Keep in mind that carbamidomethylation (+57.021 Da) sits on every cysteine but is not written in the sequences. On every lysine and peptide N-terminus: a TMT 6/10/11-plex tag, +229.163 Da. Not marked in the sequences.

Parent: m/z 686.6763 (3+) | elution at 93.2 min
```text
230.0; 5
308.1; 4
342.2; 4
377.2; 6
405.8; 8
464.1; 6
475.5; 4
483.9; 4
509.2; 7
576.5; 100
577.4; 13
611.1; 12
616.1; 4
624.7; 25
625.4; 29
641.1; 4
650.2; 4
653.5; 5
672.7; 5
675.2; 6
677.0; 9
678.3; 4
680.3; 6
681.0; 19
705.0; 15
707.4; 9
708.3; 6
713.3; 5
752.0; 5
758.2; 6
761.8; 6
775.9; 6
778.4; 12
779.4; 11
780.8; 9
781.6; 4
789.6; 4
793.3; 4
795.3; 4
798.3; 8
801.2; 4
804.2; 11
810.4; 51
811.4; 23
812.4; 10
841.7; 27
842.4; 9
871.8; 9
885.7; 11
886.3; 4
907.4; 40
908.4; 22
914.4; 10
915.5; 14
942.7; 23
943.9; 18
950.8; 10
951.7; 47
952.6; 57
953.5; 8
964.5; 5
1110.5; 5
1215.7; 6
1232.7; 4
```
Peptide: FSWGAEGQRPGFGYGGR [high]
Modifications: only the fixed ones
Formula: C91[13C]4H133N26[15N]O25
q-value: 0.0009
Species: Homo sapiens
Explained peaks: 576.5 [y11++]; 810.4 [y8]; 907.4 [b6]; 841.7 [y16++]; 624.7 [b9++]; 811.4 [y8 13C]; 942.7 [b16++]; 908.4 [b6 13C]; 681.0 [p-H2O+++]; 705.0 [y14++]; 778.4 [b5]; 885.7 [b14++]; 804.2 [b13++]; 914.4 [b15++]; 707.4 [b4]; 798.3 [y15++]; 405.8 [y8++]; 509.2 [y5]; 377.2 [b1]; 713.3 [y7]; 964.5 [b7]; 483.9 [y9++]; 793.3 [y8-NH3]; 650.2 [b3]; 641.1 [y12++]

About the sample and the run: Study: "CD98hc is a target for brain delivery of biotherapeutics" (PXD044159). The sample under study is from Homo sapiens. The peptides result from digestion with trypsin. The instrument was Orbitrap Fusion, and the fragmentation method was CID. Low-resolution MS/MS; allow 0.5 m/z on fragment masses.